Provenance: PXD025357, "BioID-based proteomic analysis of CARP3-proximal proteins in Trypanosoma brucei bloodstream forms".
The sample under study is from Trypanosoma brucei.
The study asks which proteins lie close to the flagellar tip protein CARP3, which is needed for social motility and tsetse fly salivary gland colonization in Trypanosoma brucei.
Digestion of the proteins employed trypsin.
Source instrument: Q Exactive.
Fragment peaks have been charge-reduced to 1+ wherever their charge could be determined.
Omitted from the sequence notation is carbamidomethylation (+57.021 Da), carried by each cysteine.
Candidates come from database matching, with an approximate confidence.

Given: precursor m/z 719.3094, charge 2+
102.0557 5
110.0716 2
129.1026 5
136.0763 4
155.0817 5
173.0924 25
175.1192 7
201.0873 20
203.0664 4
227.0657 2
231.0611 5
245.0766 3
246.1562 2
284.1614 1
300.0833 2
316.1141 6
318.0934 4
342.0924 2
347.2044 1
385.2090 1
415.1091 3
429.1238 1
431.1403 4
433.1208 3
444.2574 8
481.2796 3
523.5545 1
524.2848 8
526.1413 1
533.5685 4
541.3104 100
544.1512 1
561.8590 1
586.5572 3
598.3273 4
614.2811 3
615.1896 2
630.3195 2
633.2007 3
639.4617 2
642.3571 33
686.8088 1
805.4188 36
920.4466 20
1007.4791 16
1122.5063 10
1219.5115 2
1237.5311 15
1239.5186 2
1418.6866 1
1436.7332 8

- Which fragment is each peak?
  m/z 175.1192: y1
m/z 246.1562: y2
m/z 347.2044: y3
m/z 444.2574: y4
m/z 541.3104: y5
m/z 642.3571: y6
m/z 805.4188: y7
m/z 920.4466: y8
m/z 1007.4791: y9
m/z 1122.5063: y10
m/z 1237.5311: y11
m/z 201.0873: b2
m/z 316.1141: b3
m/z 431.1403: b4
m/z 633.2007: b6
m/z 524.2848: y5-NH3
m/z 615.1896: b6-H2O
m/z 173.0924: a2
m/z 203.0664: int. DS
m/z 227.0657: int. ED-H2O
m/z 231.0611: int. DD
m/z 245.0766: int. ED
m/z 300.0833: int. DDS-H2O
m/z 318.0934: int. DDS
m/z 433.1208: int. DDSD
m/z 102.0557: imm E
m/z 136.0763: imm Y

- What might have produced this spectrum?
    AEDDSDYTPPTAR - 0.99

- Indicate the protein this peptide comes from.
  Receptor-type adenylate cyclase ESAG 4 (ESAG4, Q26721), residues 993 to 1005 (not unique: other genes encoding it, 7).

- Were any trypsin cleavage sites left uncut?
  Missed cleavages: none.